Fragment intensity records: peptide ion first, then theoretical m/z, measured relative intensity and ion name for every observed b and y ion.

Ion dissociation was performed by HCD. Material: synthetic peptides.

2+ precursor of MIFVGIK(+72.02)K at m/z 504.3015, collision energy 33
147.113   68 y1,
245.132   487 b2,
347.229   783 y2,
392.200   141 b3,
460.313   101 y3,
491.269   28 b4,
517.334   776 y4,
616.403   418 y5,
763.471   1000 y6,
876.555   121 y7

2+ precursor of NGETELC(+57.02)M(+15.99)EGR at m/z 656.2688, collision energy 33
175.119   633 y1,
232.140   1000 y2,
361.183   685 y3,
508.218   961 y4,
1197.487   155 y10

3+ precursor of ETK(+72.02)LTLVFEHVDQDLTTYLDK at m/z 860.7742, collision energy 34
147.113   651 y1,
231.098   154 b2,
262.140   873 y2,
375.224   607 y3,
431.214   358 b3,
538.287   496 y4,
639.335   479 y5,
724.357   613 y12²⁺,
740.383   410 y6,
758.429   288 b6,
853.467   465 y7,
862.412   533 y14²⁺,
911.947   670 y15²⁺,
968.489   644 y16²⁺,
968.494   644 y8,
1019.012   774 y17²⁺,
1075.554   724 y18²⁺,
1096.552   343 y9,
1211.579   1000 y10,
1310.647   749 y11,
1447.706   576 y12,
1576.749   167 y13,
1723.817   309 y14

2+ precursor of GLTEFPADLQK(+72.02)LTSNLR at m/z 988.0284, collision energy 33
171.113   73 b2,
175.119   75 y1,
272.160   71 b3,
288.203   30 y2,
401.203   40 b4,
402.246   26 y3,
489.278   66 y4,
548.271   221 b5,
590.326   137 y5,
703.410   132 y6,
714.396   117 y12²⁺,
787.930   39 y13²⁺,
903.526   164 y7,
1031.584   159 y8,
1144.668   196 y9,
1259.695   130 y10,
1272.647   8 b11,
1330.733   123 y11,
1427.785   1000 y12,
1574.854   121 y13,
1703.896   17 y14

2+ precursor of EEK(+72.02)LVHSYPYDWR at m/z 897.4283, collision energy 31
175.119   191 y1,
259.092   15 b2,
361.198   1000 y2,
459.209   380 b3,
476.225   22 y3,
562.251   103 y8²⁺,
572.293   100 b4,
659.819   3 b10²⁺,
668.328   6 y10²⁺,
671.361   43 b5,
717.333   11 b11²⁺,
736.341   225 y5,
768.386   53 y11²⁺,
808.420   74 b6,
810.372   1 b12²⁺,
832.907   13 y12²⁺,
895.452   81 b7,
899.405   124 y6,
986.437   272 y7,
1058.515   70 b8,
1123.496   360 y8,
1155.568   1 b9,
1222.564   129 y9,
1318.631   2 b10,
1335.648   65 y10,
1433.658   88 b11

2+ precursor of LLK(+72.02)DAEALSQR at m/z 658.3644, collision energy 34
175.119   278 y1,
227.175   124 b2,
303.178   40 y2,
390.210   198 y3,
427.292   115 b3,
503.294   109 y4,
542.318   23 b4,
545.280   61 y9²⁺,
574.331   295 y5,
703.373   194 y6,
774.410   455 y7,
889.437   1000 y8,
1089.553   701 y9,
1202.638   72 y10

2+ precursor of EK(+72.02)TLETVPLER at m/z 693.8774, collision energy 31
175.119   387 y1,
304.162   34 y2,
330.166   404 b2,
417.246   30 y3,
422.232   11 y7²⁺,
431.214   282 b3,
514.298   1000 y4,
529.298   25 y9²⁺,
542.300   8 b9²⁺,
544.298   14 b4,
613.367   342 y5,
629.356   68 y10²⁺,
673.340   34 b5,
714.414   646 y6,
843.457   766 y7,
956.541   426 y8,
1057.589   941 y9

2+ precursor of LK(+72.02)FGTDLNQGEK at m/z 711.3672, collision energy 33
147.113   186 y1,
314.207   607 b2,
333.177   56 y3,
461.235   99 y4,
461.276   53 b3,
481.233   42 y9²⁺,
575.278   137 y5,
654.825   36 y11²⁺,
688.362   185 y6,
803.389   110 y7,
904.437   109 y8,
961.458   646 y9,
1108.527   1000 y10,
1308.643   63 y11

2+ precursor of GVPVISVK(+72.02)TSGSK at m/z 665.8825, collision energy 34
147.113   66 y1,
157.097   40 b2,
234.145   23 y2,
254.150   76 b3,
291.166   40 y3,
353.218   40 b4,
378.198   103 y4,
389.719   9 y7²⁺,
433.235   6 y8²⁺,
466.302   13 b5,
479.246   173 y5,
489.777   20 y9²⁺,
587.838   217 y11²⁺,
679.362   262 y6,
778.430   156 y7,
865.463   788 y8,
978.547   1000 y9,
1077.615   225 y10,
1174.668   141 y11